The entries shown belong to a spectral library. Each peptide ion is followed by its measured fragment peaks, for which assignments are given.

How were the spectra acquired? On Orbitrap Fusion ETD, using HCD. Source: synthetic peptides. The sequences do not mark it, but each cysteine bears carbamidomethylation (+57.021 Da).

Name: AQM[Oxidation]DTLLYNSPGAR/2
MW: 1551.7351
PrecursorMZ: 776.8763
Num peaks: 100
129.10 1
147.47 2
155.08 1 int PG
166.05 2
175.12 6 y1
178.22 4
183.08 13 b2-17
200.08 1
200.10 33 b2
255.15 2
259.07 1
263.07 13 int M[Oxidation]D
276.10 1 int QM[Oxidation]
283.14 2 b3-64
303.18 3 y3
330.11 2 b3-17
346.11 7 int M[Oxidation]DT-18
347.14 10 b3
364.12 11 int M[Oxidation]DT
374.10 2
383.21 4 y4-17
391.13 4 int QM[Oxidation]D
400.23 32 y4
427.13 3
445.14 1
449.21 1
457.14 5
459.19 5
462.16 8 b4
474.17 1
475.15 5
477.20 5 int M[Oxidation]DTL
487.26 22 y5
492.18 1 int QM[Oxidation]DT
528.18 4
530.23 1
542.23 2
544.21 1
545.20 7 b5-18
563.21 8 b5
570.23 4
584.28 3 y6-17
588.23 3
590.29 6
594.29 1
601.31 44 y6
605.26 1
612.29 3 b6-64
613.27 3
630.29 1
631.28 1
641.26 4
645.33 2
648.30 3 a6
658.29 10 b6-18
659.27 4 b6-17
668.32 2 y12-18^2+
668.82 2 y12-18^2+ M+1
676.30 11 b6
677.31 4 b6 M+1
677.83 1
700.35 2
701.33 1
707.37 1
718.35 3
725.38 3 b7-64
727.36 3
732.35 7 y13-18^2+
735.87 2
744.37 1
744.88 3 precursor-64^2+
745.37 4 precursor-64^2+ M+1
746.36 1 y7-18
747.34 6 y7-17
749.38 1
750.35 2
750.85 2
754.35 3
759.36 7
761.38 2 a7
764.24 2
764.37 100 y7
767.87 3 precursor-18^2+
768.36 3 precursor-17^2+
771.36 4 b7-18
789.38 7 b7
860.44 4
877.45 90 y8
952.44 2 b8
973.51 1 y9-17
990.54 42 y9
1066.51 1
1074.56 1 y10-17
1091.59 24 y10
1188.60 4 y11-18
1206.61 32 y11
1289.66 15 y12-64
1290.64 6 y12-64 M+1
1335.63 3 y12-18
1353.65 20 y12
Probability: 0.99

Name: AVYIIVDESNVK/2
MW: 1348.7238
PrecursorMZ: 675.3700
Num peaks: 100
101.07 4
110.07 4
120.08 18
129.10 36 y1-18
130.09 10 y1-17
136.08 70 imm. Y
143.12 12 a2
147.11 19 y1
147.45 3
147.47 4
147.48 3
159.09 7
171.11 21 b2
175.12 18
178.21 11
183.15 3
185.09 10
201.12 15
213.09 74
213.16 3
215.14 4
227.10 4
227.18 3
228.13 4
229.09 3
229.12 8
234.14 9
235.11 5
242.15 3
249.16 33
261.16 3
274.12 3
277.12 3
277.15 20
289.15 14
298.18 3
316.15 3
326.17 31
334.18 61 b3
343.16 4
348.19 14
361.20 4
395.19 13
413.20 17
418.21 3
419.27 19 a4
435.24 10
447.26 34 b4
461.28 3
469.32 13
477.24 4
522.27 13
523.28 3
529.27 3
537.78 3
545.22 4
552.79 3
553.28 4
560.35 7 b5
561.29 3
571.29 9
576.30 20 y5
593.31 19
618.80 3
632.39 3
638.83 3
642.83 4
643.34 19
644.29 4
646.86 3
647.35 13
647.84 3
653.36 3
657.34 4
658.33 3
665.85 13
666.34 23
691.33 39 y6
694.35 15
733.37 4
739.34 4
751.37 84
757.37 4
790.39 71 y7
802.41 3
903.48 100 b8
937.45 57
944.52 3
976.47 4
1006.49 4
1007.48 3
1016.56 30 y9
1024.48 57
1033.51 3
1086.54 3
1137.56 23
1138.58 8
1179.62 16 y10
1250.66 8
1252.60 18
Probability: 0.99

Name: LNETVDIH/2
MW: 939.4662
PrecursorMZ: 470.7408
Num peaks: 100
101.07 4
102.05 7 imm. E
110.07 19 imm. H
112.09 3
115.09 4
120.08 20
129.09 3
129.10 61
130.09 14
136.08 24
147.08 39
147.11 29
147.46 4
156.08 48 y1
157.10 4
157.13 14
158.09 3
159.08 3
159.09 3
167.08 4
171.11 8
173.09 3
173.13 7
175.12 37
177.10 3
178.22 5
183.11 22
183.15 37
185.09 9
185.13 14
186.12 3
197.13 8
199.11 3
199.18 9
200.14 9 a2
201.12 17
204.13 7
211.11 17 b2-17
211.14 99
226.08 3
226.12 8
227.18 3
228.13 24 b2
229.12 3
244.09 8
244.17 9
249.16 3
251.15 3 y2-18
260.16 42
260.20 8
261.16 4
269.13 4
269.16 32 y2
287.13 4
312.16 4
316.15 4 int TVD
324.23 45
325.19 3
340.15 4 b3-17
357.21 100
370.17 4
371.23 3
372.23 3
379.22 8
384.19 22 y3
392.21 3
396.19 3
396.68 3
414.21 3
419.76 4
423.19 4
427.18 3
435.75 4
445.19 3 int ETVD
452.22 5
453.21 13
453.28 9
461.75 4
462.26 30
466.24 3
473.32 3
483.26 23 y4
495.30 7
504.24 3
584.30 28 y5
590.83 3
658.35 19
690.35 8
695.34 14 y6-18
710.35 3
712.36 10
713.35 25 y6
714.36 12
741.45 9
757.42 18
760.42 4
773.44 3
810.37 9 y7-17
827.38 15 y7
828.40 10
Probability: 0.99

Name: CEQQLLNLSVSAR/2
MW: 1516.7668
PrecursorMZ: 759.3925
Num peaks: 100
101.07 8 imm. Q
120.08 2
129.10 10
133.04 9 a1
136.08 5
147.11 6
147.47 2
157.13 6
171.08 2
173.13 2 int LS-28
175.12 12 y1
178.22 6
185.13 5
187.14 12
199.05 2
199.07 9
201.12 3 int LS
215.14 7
239.11 4
240.10 10
246.16 4 y2
254.15 4
257.12 11 int QQ
262.09 24 a2
272.07 4 b2-18
272.16 4
273.05 6
286.10 10
290.08 36 b2
307.10 6
325.19 3
333.19 29 y3
345.22 6
353.18 9
367.23 4
368.16 5 int EQQ-18
370.21 4 int QQL
385.17 6
386.17 2 int EQQ
400.13 5 b3-18
401.11 6 b3-17
418.14 35 b3
432.26 12 y4
435.16 13
466.27 3
481.24 2
517.28 3
519.29 41 y5
528.19 5 b4-18
529.17 9 b4-17
531.22 2
546.20 26 b4
569.27 3
588.32 2
597.34 5
605.85 19 y11-18^2+
614.25 6
631.29 5 a5
632.37 25 y6
639.36 9
641.27 5 b5-18
642.26 7 b5-17
659.28 16 b5
675.35 7
703.36 2
726.88 2
727.37 5
729.39 4 y7-17
731.85 2
741.88 5
742.37 6
746.42 74 y7
749.89 5
750.38 15 precursor-18^2+
754.38 4
755.35 3
772.37 5 b6
842.47 4 y8-17
859.31 2
859.50 100 y8
870.46 5
878.38 2
886.41 4 b7
968.40 6
969.36 10
972.58 67 y9
982.46 2
999.49 6 b8
1083.62 7 y10-17
1100.64 43 y10
1109.53 2
1131.45 4
1132.44 9
1133.48 5
1172.53 2
1173.53 5
1211.68 9 y11-17
1228.70 25 y11
1245.55 2
1302.58 3
Probability: 0.99